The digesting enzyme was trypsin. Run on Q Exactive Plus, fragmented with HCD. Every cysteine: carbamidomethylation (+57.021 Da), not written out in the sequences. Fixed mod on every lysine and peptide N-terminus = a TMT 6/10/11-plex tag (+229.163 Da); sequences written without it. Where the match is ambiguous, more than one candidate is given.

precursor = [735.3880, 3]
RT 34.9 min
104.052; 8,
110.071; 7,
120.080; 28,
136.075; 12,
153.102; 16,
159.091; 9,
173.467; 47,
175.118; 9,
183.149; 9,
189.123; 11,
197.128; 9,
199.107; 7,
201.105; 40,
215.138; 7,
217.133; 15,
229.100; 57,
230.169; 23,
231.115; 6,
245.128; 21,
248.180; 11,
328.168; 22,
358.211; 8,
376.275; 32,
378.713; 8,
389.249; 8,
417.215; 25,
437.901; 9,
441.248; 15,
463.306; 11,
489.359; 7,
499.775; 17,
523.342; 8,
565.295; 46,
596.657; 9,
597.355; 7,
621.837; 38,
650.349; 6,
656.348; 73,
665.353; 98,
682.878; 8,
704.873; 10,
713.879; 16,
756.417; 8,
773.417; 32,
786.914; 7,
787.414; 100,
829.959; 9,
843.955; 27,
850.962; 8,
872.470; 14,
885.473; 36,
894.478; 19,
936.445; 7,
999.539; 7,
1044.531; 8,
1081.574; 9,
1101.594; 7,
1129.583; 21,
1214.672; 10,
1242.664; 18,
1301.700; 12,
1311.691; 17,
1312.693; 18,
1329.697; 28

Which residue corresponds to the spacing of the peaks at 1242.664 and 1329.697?
Taking the difference yields 87.033, in agreement with serine (S), residue mass 87.032.

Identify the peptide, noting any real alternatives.
1. RPSADELMLSPFLTPMVA, probability 99%

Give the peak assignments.
y2 189.123
y4 417.215
b5 756.417
b5 2+ 378.713
b7 2+ 499.775
b8 1129.583
b8 2+ 565.295
b9 1242.664
b9 2+ 621.837
b10 1329.697
b10 2+ 665.353
b11 2+ 713.879
b12 2+ 787.414
b13 2+ 843.955
b14 2+ 894.478
y12-H2O 1301.700
b10-H2O 1311.691
b10-H2O 2+ 656.348
b11-H2O 2+ 704.873
a8 1101.594
a9 1214.672
internal LT-H2O 197.128
internal TP 199.107
internal PM-CO 201.105
internal LT 215.138
internal PF-CO 217.133
internal PM 229.100
internal MV 231.115
internal PF 245.128
internal PMV 328.168
internal PFL 358.211
Imm-M 104.052
Imm-F 120.080
whole tag 230.169
b10-H2O M+1 1312.693

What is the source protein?
mitogen-activated protein kinase (CTHT_0022860, G0S4H6, Chaetomium thermophilum), residues 885 to 902.

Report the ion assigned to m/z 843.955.
Ion b13 2+ is the peak at m/z 843.955: the first 13 residues (RPSADELMLSPFL), charge 2+.

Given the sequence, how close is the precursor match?
m/z (calc) = 735.3934; error = -7.4 ppm.

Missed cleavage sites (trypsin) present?
Missed sites: 0.